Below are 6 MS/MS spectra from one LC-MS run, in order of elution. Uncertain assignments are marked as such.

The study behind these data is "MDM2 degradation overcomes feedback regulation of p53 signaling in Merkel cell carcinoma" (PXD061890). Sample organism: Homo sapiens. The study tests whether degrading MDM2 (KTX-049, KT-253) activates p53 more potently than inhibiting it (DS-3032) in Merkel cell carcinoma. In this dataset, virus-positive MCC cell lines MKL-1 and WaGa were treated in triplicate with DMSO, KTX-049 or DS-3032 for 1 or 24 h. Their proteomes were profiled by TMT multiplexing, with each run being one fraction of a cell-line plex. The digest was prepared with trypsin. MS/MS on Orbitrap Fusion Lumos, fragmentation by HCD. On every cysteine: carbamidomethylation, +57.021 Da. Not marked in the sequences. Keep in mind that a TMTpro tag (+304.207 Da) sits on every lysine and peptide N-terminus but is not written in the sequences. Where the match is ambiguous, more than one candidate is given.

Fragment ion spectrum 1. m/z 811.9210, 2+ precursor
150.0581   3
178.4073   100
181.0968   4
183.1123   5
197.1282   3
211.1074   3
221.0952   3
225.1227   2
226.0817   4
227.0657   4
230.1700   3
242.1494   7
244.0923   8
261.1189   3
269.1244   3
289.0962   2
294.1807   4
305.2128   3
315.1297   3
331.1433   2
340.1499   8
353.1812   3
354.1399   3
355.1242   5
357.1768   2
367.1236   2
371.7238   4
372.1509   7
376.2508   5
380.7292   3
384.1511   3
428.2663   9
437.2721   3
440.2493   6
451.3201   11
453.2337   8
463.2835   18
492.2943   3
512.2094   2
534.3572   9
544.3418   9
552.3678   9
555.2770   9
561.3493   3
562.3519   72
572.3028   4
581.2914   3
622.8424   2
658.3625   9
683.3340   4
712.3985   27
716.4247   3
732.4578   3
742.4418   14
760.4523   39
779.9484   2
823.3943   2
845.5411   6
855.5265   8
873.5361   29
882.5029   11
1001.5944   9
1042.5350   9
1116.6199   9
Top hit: ASVPTIQDQASAM
Estimated confidence: almost certain, 99%
Other contenders: n/a
Formula: C62[13C]7H116N16[15N]2O24S
Calculated mass: 1621.8306 Da
Specificity: one end was not made by the enzyme
Order taken from the database: P4-T5, Q9-S11
Peak identities:
150.0581   3 [y1]
178.4073   100 [none]
181.0968   4 [none]
183.1123   5 [none]
197.1282   3 [none]
211.1074   3 [none]
221.0952   3 [y2]
225.1227   2 [none]
226.0817   4 [none]
227.0657   4 [none]
230.1700   3 [none]
242.1494   7 [none]
244.0923   8 [none]
261.1189   3 [none]
269.1244   3 [none]
289.0962   2 [none]
294.1807   4 [none]
305.2128   3 [cleaved tag]
315.1297   3 [int DQA]
331.1433   2 [none]
340.1499   8 [none]
353.1812   3 [none]
354.1399   3 [none]
355.1242   5 [none]
357.1768   2 [int IQD]
367.1236   2 [none]
371.7238   4 [none]
372.1509   7 [int QDQ]
376.2508   5 [b1]
380.7292   3 [none]
384.1511   3 [none]
428.2663   9 [none]
437.2721   3 [none]
440.2493   6 [int PTIQ]
451.3201   11 [none]
453.2337   8 [none]
463.2835   18 [b2]
492.2943   3 [none]
512.2094   2 [none]
534.3572   9 [a3]
544.3418   9 [b3-H2O]
552.3678   9 [none]
555.2770   9 [int PTIQD]
561.3493   3 [none]
562.3519   72 [b3]
572.3028   4 [none]
581.2914   3 [none]
622.8424   2 [none]
658.3625   9 [none]
683.3340   4 [int PTIQDQ]
712.3985   27 [none]
716.4247   3 [none]
732.4578   3 [a5]
742.4418   14 [b5-H2O]
760.4523   39 [b5]
779.9484   2 [none]
823.3943   2 [none]
845.5411   6 [a6]
855.5265   8 [b6-H2O]
873.5361   29 [b6]
882.5029   11 [none]
1001.5944   9 [b7]
1042.5350   9 [none]
1116.6199   9 [b8]

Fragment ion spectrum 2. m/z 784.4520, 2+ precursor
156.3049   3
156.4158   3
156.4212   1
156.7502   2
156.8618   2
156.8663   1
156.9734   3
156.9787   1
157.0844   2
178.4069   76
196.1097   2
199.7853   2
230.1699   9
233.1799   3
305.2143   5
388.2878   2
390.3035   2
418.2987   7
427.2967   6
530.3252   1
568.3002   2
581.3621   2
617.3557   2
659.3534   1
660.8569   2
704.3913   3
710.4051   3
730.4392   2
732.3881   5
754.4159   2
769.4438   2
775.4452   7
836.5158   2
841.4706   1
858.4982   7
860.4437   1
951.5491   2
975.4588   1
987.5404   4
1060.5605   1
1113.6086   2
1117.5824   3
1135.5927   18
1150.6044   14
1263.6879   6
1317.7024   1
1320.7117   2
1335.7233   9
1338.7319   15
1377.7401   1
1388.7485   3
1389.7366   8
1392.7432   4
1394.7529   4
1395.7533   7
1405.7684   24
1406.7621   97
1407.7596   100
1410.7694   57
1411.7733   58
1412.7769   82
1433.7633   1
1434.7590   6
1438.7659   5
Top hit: unknown

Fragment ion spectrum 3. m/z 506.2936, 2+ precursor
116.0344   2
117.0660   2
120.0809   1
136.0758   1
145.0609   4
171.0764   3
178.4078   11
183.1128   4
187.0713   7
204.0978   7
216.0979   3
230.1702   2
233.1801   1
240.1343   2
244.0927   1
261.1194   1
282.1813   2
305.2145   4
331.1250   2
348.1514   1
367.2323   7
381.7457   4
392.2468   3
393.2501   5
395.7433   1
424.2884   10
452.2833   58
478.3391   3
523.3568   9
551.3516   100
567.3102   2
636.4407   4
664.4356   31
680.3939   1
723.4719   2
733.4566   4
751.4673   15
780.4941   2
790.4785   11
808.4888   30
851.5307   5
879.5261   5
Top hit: FVLSGAN
Estimated confidence: almost certain, 99%
Other contenders: n/a
Formula: C40[13C]7H75N9[15N]2O13
Calculated mass: 1010.5721 Da
Specificity: one end was not made by the enzyme
Order taken from the database: none
Peak identities:
116.0344   2 [y1-NH3]
117.0660   2 [int SG-CO]
120.0809   1 [imm F]
136.0758   1 [none]
145.0609   4 [int SG]
171.0764   3 [none]
178.4078   11 [none]
183.1128   4 [none]
187.0713   7 [y2-NH3]
204.0978   7 [y2]
216.0979   3 [int SGA]
230.1702   2 [none]
233.1801   1 [none]
240.1343   2 [none]
244.0927   1 [y3-NH3]
261.1194   1 [y3]
282.1813   2 [none]
305.2145   4 [cleaved tag]
331.1250   2 [y4-NH3]
348.1514   1 [y4]
367.2323   7 [none]
381.7457   4 [none]
392.2468   3 [none]
393.2501   5 [none]
395.7433   1 [none]
424.2884   10 [a1]
452.2833   58 [b1]
478.3391   3 [none]
523.3568   9 [a2]
551.3516   100 [b2]
567.3102   2 [none]
636.4407   4 [a3]
664.4356   31 [b3]
680.3939   1 [none]
723.4719   2 [a4]
733.4566   4 [b4-H2O]
751.4673   15 [b4]
780.4941   2 [a5]
790.4785   11 [b5-H2O]
808.4888   30 [b5]
851.5307   5 [a6]
879.5261   5 [b6]

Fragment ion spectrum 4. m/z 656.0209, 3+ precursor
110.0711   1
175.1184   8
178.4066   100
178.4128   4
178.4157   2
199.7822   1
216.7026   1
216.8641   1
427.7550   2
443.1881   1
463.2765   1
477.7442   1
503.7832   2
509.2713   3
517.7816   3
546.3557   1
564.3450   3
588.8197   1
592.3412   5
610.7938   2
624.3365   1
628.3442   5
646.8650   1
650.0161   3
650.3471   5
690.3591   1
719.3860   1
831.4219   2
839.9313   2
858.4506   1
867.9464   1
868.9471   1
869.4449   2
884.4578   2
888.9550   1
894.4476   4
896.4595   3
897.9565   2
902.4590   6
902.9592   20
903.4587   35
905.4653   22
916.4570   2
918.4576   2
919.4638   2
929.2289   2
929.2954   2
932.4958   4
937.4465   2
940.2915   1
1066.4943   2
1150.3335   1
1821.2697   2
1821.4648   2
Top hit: LQISHEAAACITGLR with a sodium ion in place of a proton (+21.982 Da) (unlocalised)
Estimated confidence: about even, 40%
Other contenders: another sequence or form (about even, 60%)
Peak identities:
110.0711   1 [imm H]
175.1184   8 [y1]
178.4066   100 [none]
178.4128   4 [none]
178.4157   2 [none]
199.7822   1 [none]
216.7026   1 [none]
216.8641   1 [none]
427.7550   2 [none]
443.1881   1 [none]
463.2765   1 [none]
477.7442   1 [none]
503.7832   2 [none]
509.2713   3 [b6-NH3^2+]
517.7816   3 [b6^2+]
546.3557   1 [b2]
564.3450   3 [none]
588.8197   1 [b8^2+]
592.3412   5 [none]
610.7938   2 [y11^2+]
624.3365   1 [b9^2+]
628.3442   5 [none]
646.8650   1 [none]
650.0161   3 [parent-H2O^3+]
650.3471   5 [parent-NH3^3+]
690.3591   1 [none]
719.3860   1 [y6]
831.4219   2 [b13-NH3^2+]
839.9313   2 [b13^2+]
858.4506   1 [none]
867.9464   1 [none]
868.9471   1 [none]
869.4449   2 [none]
884.4578   2 [none]
888.9550   1 [none]
894.4476   4 [none]
896.4595   3 [none]
897.9565   2 [none]
902.4590   6 [none]
902.9592   20 [none]
903.4587   35 [none]
905.4653   22 [none]
916.4570   2 [none]
918.4576   2 [none]
919.4638   2 [none]
929.2289   2 [none]
929.2954   2 [none]
932.4958   4 [y9]
937.4465   2 [none]
940.2915   1 [none]
1066.4943   2 [y10-NH3]
1150.3335   1 [none]
1821.2697   2 [none]
1821.4648   2 [none]

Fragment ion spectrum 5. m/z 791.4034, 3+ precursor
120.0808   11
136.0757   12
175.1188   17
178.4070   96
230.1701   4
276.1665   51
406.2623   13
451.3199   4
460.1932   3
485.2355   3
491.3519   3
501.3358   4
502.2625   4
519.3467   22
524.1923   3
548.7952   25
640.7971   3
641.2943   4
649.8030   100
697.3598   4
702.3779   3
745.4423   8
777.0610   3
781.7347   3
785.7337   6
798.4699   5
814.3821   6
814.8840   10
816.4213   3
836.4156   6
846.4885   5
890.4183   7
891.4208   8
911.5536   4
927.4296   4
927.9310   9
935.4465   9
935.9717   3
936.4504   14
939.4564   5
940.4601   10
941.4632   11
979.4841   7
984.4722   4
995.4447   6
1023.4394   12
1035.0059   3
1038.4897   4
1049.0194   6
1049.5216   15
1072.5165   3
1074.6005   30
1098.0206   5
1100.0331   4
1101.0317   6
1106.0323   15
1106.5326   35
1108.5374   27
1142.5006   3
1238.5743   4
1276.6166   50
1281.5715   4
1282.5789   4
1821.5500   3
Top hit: TLPETLDPAEYNISPETR plus a sodium ion in place of a proton (+21.982 Da), site not determined
Estimated confidence: highly likely, 90%
Other contenders: n/a
Peak identities:
120.0808   11 [none]
136.0757   12 [imm Y]
175.1188   17 [y1]
178.4070   96 [none]
230.1701   4 [none]
276.1665   51 [y2]
406.2623   13 [b1]
451.3199   4 [none]
460.1932   3 [none]
485.2355   3 [y4-NH3]
491.3519   3 [a2]
501.3358   4 [b2-H2O]
502.2625   4 [y4]
519.3467   22 [b2]
524.1923   3 [none]
548.7952   25 [none]
640.7971   3 [none]
641.2943   4 [none]
649.8030   100 [none]
697.3598   4 [none]
702.3779   3 [y6]
745.4423   8 [b4]
777.0610   3 [none]
781.7347   3 [none]
785.7337   6 [parent-NH3^3+]
798.4699   5 [none]
814.3821   6 [y14^2+]
814.8840   10 [y14^2+ iso1]
816.4213   3 [y7]
836.4156   6 [none]
846.4885   5 [b5]
890.4183   7 [none]
891.4208   8 [none]
911.5536   4 [none]
927.4296   4 [y16^2+]
927.9310   9 [y16^2+ iso1]
935.4465   9 [none]
935.9717   3 [none]
936.4504   14 [none]
939.4564   5 [none]
940.4601   10 [none]
941.4632   11 [none]
979.4841   7 [y8]
984.4722   4 [none]
995.4447   6 [none]
1023.4394   12 [none]
1035.0059   3 [none]
1038.4897   4 [none]
1049.0194   6 [none]
1049.5216   15 [none]
1072.5165   3 [none]
1074.6005   30 [none]
1098.0206   5 [none]
1100.0331   4 [none]
1101.0317   6 [none]
1106.0323   15 [none]
1106.5326   35 [none]
1108.5374   27 [none]
1142.5006   3 [none]
1238.5743   4 [none]
1276.6166   50 [y11]
1281.5715   4 [none]
1282.5789   4 [none]
1821.5500   3 [none]

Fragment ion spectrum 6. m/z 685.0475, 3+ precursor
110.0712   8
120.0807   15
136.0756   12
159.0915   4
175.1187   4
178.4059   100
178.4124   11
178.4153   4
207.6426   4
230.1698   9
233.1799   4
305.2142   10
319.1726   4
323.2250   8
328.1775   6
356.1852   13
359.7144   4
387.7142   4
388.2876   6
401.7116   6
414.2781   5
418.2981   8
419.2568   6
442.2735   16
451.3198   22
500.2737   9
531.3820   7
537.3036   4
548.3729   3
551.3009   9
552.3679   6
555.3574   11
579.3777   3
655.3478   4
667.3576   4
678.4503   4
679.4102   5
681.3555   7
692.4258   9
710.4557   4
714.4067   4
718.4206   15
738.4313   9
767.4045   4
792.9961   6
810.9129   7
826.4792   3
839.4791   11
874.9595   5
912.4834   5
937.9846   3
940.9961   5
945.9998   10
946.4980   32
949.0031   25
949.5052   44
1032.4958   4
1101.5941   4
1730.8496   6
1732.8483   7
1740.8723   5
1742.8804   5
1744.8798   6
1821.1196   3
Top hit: GFGIFVEGVEPGSK with a sodium ion in place of a proton (+21.982 Da); the site is not settled
Estimated confidence: about even, 40%
Other contenders: another sequence or form (about even, 60%)
Peak identities:
110.0712   8 [none]
120.0807   15 [imm F]
136.0756   12 [none]
159.0915   4 [none]
175.1187   4 [none]
178.4059   100 [none]
178.4124   11 [none]
178.4153   4 [none]
207.6426   4 [none]
230.1698   9 [none]
233.1799   4 [none]
305.2142   10 [cleaved tag]
319.1726   4 [none]
323.2250   8 [none]
328.1775   6 [none]
356.1852   13 [none]
359.7144   4 [none]
387.7142   4 [none]
388.2876   6 [none]
401.7116   6 [none]
414.2781   5 [none]
418.2981   8 [none]
419.2568   6 [none]
442.2735   16 [none]
451.3198   22 [y1]
500.2737   9 [y7^2+]
531.3820   7 [none]
537.3036   4 [none]
548.3729   3 [none]
551.3009   9 [none]
552.3679   6 [none]
555.3574   11 [none]
579.3777   3 [none]
655.3478   4 [none]
667.3576   4 [none]
678.4503   4 [none]
679.4102   5 [b4]
681.3555   7 [none]
692.4258   9 [y4]
710.4557   4 [none]
714.4067   4 [none]
718.4206   15 [none]
738.4313   9 [none]
767.4045   4 [none]
792.9961   6 [none]
810.9129   7 [none]
826.4792   3 [b5]
839.4791   11 [none]
874.9595   5 [none]
912.4834   5 [none]
937.9846   3 [none]
940.9961   5 [none]
945.9998   10 [none]
946.4980   32 [none]
949.0031   25 [none]
949.5052   44 [none]
1032.4958   4 [none]
1101.5941   4 [none]
1730.8496   6 [none]
1732.8483   7 [none]
1740.8723   5 [none]
1742.8804   5 [none]
1744.8798   6 [none]
1821.1196   3 [none]